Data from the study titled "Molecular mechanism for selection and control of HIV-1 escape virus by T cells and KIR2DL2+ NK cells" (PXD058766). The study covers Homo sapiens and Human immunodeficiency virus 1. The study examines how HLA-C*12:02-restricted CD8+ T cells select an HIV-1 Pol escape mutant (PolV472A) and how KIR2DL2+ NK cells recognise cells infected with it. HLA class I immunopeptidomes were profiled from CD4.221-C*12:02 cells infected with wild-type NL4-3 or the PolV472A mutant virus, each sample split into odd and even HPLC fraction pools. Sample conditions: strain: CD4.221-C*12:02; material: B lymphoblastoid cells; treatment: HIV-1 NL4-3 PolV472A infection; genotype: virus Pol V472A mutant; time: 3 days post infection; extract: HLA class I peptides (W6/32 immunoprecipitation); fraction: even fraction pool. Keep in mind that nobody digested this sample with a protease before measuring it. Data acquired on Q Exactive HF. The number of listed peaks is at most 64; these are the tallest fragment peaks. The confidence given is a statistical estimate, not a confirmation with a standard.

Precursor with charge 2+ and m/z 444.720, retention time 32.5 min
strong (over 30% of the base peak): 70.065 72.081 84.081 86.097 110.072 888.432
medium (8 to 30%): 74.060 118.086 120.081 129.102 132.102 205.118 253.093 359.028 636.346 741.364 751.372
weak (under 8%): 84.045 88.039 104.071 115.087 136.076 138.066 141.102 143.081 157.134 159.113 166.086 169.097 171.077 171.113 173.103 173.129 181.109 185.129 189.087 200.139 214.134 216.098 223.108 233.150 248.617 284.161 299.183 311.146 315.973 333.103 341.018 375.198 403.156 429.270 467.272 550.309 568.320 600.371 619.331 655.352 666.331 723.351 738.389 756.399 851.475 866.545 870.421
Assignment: HDSRVAGF
P(correct): 0.99
Modified residues: none | Formula: C38H57N13O12 | Explained intensity: 47% | Protein's organism: Homo sapiens | Precursor neutral mass: 887.425 Da | Residues the ladder does not order: S3-R4, V5-A6
Matched peaks: y1 = 166.086 | y2 = 223.108 | y6 = 636.346 | y7 = 751.372 | b2 = 253.093 | b4++ = 248.617 | b6 = 666.331 | b7 = 723.351 | precursor = 888.432 | imm V = 72.081 | imm D = 88.039 | imm H = 110.072 | imm F = 120.081